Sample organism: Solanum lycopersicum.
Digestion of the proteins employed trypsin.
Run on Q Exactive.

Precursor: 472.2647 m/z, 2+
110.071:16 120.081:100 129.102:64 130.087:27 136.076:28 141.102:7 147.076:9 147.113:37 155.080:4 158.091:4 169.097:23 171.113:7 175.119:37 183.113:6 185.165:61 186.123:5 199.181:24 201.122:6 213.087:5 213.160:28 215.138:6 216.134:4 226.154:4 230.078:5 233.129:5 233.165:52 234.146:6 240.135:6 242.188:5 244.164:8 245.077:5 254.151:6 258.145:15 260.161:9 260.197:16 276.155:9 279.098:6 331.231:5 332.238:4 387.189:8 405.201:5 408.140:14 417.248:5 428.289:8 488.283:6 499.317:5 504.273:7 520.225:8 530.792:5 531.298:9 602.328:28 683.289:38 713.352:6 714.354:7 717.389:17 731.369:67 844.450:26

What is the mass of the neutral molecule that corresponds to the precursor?
It comes to 942.515 Da, via (m/z − 1.00728) × 2.

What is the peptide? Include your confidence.
VLENALER
Reliability: high
Lower-ranked matches: none close

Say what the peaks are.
[(158.091, "y1-NH3"), (175.119, "y1"), (185.165, "a2"), (213.160, "b2"), (417.248, "y3"), (488.283, "y4"), (602.328, "y5"), (713.352, "y6-H2O"), (731.369, "y6"), (844.450, "y7")]